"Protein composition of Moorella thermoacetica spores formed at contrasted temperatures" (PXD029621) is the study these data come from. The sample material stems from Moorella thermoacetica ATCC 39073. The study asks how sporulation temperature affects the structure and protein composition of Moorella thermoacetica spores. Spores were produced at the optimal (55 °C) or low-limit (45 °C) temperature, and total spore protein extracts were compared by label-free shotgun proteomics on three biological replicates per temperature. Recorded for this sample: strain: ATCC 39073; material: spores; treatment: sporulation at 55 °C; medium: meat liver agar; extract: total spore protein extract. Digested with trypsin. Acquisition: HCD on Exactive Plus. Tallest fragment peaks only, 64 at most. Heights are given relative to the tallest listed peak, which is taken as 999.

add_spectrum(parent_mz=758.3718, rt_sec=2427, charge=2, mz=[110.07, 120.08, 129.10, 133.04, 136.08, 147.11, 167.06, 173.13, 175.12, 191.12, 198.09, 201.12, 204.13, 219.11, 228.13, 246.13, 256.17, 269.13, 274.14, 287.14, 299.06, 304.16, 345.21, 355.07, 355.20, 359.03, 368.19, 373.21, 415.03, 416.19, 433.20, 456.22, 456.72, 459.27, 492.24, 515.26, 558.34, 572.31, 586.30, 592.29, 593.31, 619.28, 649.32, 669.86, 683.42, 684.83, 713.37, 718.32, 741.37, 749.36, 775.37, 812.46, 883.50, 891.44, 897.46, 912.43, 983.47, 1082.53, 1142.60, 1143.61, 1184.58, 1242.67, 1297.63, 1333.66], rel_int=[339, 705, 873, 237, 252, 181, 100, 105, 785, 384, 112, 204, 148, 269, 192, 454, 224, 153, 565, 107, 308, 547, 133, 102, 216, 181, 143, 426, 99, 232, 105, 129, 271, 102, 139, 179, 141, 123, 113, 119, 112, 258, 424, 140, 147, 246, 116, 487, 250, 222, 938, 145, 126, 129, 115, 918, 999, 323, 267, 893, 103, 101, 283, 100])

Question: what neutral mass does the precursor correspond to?
The expression (m/z − 1.00728) × 2 evaluates to 1514.729 Da.

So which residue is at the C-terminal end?
Arginine, written R.

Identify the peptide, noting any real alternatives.
FAGGTVAHGVWEER, secure, 99%

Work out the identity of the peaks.
m/z 983.47: y8
m/z 775.37: y6
m/z 912.43: y7
m/z 175.12: y1
m/z 120.08: F immonium
m/z 304.16: y2
m/z 649.32: y12^2
m/z 191.12: a2
m/z 110.07: H immonium
m/z 1082.53: y9
m/z 1297.63: y12
m/z 456.72: y7^2
m/z 219.11: b2
m/z 619.28: y4
m/z 741.37: b8
m/z 684.83: y13^2
m/z 416.19: b5-H2O
m/z 749.36: prec-H2O^2
m/z 201.12: int TV
m/z 515.26: b6-H2O
m/z 492.24: y8^2
m/z 592.29: y10^2
m/z 713.37: a8
m/z 897.46: b10
m/z 586.30: b7-H2O
m/z 287.14: y2-NH3
m/z 173.13: int TV-CO
m/z 433.20: y3

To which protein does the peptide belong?
Zinc-finger protein (Moth_1192, Q2RJ83), residues 118 to 131 (other genes whose proteins hold it: 1).

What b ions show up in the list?
b2, b8 and b10.